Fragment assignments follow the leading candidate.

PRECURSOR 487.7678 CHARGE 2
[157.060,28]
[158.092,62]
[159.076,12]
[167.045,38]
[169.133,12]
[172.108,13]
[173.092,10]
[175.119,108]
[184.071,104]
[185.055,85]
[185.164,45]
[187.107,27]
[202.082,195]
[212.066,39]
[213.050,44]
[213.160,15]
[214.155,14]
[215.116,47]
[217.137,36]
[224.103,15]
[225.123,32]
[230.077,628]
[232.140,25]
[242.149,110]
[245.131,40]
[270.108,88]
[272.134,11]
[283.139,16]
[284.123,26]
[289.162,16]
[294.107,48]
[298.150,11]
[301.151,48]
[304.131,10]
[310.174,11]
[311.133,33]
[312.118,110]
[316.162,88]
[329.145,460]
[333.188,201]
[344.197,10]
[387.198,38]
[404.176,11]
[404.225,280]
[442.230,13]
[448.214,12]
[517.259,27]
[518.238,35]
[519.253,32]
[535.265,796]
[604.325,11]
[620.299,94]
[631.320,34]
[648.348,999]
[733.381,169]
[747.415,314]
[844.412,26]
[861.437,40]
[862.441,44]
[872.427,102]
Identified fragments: y(1) +R = 175.119, y(3) +GT = 333.188, y(4) +D = 448.214, y(5) +A = 519.253, y(6) +T = 620.299, y(7) +L = 733.381, y(8) +Q = 861.437, b(2) +IQ = 242.149, y(1)-NH3 = 158.092, y(3)-NH3 = 316.162, y(8)-NH3 = 844.412, b(2)-NH3 = 225.123, a(2) = 214.155
Rank 1: IQLTADGTR - firm
Mods: none | Cleavages seen: 7 of 8 | Neutral mass: 973.521 Da | Order taken from the database: G7-T8
Further peaks fit a co-eluting peptide: NDVIMATGR/2 at m/z 488.75, with b(2) = 230.077, y(2) = 232.140, b(3) = 329.145, y(4) = 404.225, b(4) = 442.230, y(5) = 535.265, y(6) = 648.348, y(7) = 747.415, y(8) = 862.441

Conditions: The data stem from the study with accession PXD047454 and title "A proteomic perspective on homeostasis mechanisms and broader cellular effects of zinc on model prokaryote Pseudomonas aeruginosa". Sampled organism(s): Pseudomonas aeruginosa PAO1. Proteins were proteolysed with trypsin. The instrument in this experiment was Q Exactive.